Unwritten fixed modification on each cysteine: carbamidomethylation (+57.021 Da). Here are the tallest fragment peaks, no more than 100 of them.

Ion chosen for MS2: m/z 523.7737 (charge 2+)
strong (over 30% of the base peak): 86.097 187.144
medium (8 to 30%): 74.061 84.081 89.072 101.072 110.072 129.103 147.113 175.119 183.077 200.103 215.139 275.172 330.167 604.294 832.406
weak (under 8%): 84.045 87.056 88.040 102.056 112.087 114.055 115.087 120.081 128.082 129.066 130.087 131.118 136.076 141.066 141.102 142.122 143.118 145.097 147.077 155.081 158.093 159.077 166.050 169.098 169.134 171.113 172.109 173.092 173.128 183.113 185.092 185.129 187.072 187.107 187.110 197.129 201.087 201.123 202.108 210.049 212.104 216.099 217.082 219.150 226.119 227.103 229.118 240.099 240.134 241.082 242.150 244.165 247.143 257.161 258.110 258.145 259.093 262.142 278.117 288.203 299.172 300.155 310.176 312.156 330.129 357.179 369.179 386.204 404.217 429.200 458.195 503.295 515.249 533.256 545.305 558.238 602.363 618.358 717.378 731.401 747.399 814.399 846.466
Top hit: TLDLAEEQK - 0.99
Chemical formula: C44H75N11O18 | Calculated monoisotopic mass: 1045.5292 Da | Share of listed intensity explained: 67% | Organism: Caenorhabditis elegans | Neutral mass: 1045.533 Da | Residues the ladder does not order: T1-L2
Marked peaks:
147.113 → y_1
275.172 → y_2
404.217 → y_3
533.256 → y_4
604.294 → y_5
717.378 → y_6
832.406 → y_7
215.139 → b_2
330.167 → b_3
129.103 → y_1-18
130.087 → y_1-17
257.161 → y_2-18
258.145 → y_2-17
386.204 → y_3-18
515.249 → y_4-18
814.399 → y_7-18
197.129 → b_2-18
312.156 → b_3-18
74.061 → a_1
187.144 → a_2
173.092 → internal AE-28
183.077 → internal AE-18
185.129 → internal LA
201.087 → internal AE
201.123 → internal LD-28
229.118 → internal LD
240.099 → internal EQ-18
241.082 → internal EE-18
258.110 → internal EQ
259.093 → internal EE
300.155 → internal DLA
330.129 → internal AEE
429.200 → internal DLAE
84.045 → imm(E-18)
84.081 → imm(K-17)
86.097 → imm(L/I)
88.040 → imm(D)
101.072 → imm(Q)
102.056 → imm(E)

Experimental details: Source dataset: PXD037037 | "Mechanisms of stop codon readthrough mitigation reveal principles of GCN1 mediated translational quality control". The study's record names Caenorhabditis elegans and Homo sapiens. The protease used was trypsin. Instrument: Q Exactive HF, HCD.